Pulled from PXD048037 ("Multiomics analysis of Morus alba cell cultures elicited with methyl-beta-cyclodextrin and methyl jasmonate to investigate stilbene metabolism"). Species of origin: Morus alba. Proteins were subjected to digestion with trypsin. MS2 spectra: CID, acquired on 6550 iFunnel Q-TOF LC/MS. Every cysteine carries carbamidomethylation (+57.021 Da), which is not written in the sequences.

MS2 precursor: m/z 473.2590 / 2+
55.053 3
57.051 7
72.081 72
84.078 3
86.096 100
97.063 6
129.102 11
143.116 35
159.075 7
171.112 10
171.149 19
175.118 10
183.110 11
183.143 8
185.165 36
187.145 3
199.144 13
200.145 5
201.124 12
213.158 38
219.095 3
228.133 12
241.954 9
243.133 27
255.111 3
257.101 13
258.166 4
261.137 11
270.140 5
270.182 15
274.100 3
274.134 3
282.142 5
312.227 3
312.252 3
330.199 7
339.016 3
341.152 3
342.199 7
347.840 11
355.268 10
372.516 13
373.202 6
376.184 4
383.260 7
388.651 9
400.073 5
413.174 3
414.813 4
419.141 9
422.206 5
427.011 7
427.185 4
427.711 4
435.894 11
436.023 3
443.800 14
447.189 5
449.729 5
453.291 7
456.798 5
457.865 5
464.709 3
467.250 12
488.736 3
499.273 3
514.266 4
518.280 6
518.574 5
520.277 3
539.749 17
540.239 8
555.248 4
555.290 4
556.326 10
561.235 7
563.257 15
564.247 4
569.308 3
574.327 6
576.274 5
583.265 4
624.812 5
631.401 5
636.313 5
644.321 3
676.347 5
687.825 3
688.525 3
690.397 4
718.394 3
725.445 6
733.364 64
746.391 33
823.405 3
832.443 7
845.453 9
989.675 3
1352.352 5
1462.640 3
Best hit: LVGIICDR
Chance of being right: 90%
Modifications: only the fixed ones | Precursor error: -8.3 ppm | Explained intensity: 38% | Bond coverage: 5 of 7 | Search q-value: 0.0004 | Source protein: Replication factor A protein 2 (L484_012858, W9RH42) | Order not fixed by the main ion series: I5-D7
Peak assignments:
175.118 → y1
563.257 → y4
676.347 → y5
733.364 → y6
832.443 → y7
213.158 → b2
270.182 → b3
383.260 → b4
185.165 → a2
355.268 → a4
72.081 → immonium V
86.096 → immonium L/I